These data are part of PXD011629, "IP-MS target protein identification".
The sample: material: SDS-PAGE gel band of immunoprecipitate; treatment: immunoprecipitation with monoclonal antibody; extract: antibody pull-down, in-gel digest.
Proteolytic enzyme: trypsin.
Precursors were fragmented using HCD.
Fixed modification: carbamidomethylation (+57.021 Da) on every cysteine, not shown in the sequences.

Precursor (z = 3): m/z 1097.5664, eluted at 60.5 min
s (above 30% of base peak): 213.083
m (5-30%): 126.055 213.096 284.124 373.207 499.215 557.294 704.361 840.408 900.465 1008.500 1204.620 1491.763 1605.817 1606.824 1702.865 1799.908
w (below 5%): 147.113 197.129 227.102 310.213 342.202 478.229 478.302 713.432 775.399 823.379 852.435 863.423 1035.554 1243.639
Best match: ILDPNTGEPAPVLSSPPPADVSTFLAFPSPEK
Certainty: 90%
Molecular formula: C151H232N34O48
Precursor mass error: +0.5 ppm
Bond coverage: 13 of 31
Peak annotations: [(557.294, "y5"), (1008.500, "b10"), (900.465, "y17 2+"), (840.408, "b8"), (373.207, "y3"), (1204.620, "b12"), (1702.865, "y16"), (1491.763, "b15"), (1606.824, "y15 M+1"), (704.361, "y6"), (1799.908, "y17"), (1605.817, "y15"), (284.124, "internal GEP"), (499.215, "internal PNTGE"), (775.399, "y7"), (478.229, "internal PPPAD"), (147.113, "y1"), (310.213, "internal PVL"), (823.379, "b8-NH3"), (1035.554, "y9"), (227.102, "internal EP"), (342.202, "b3"), (478.302, "internal PAPVL"), (197.129, "internal PV")]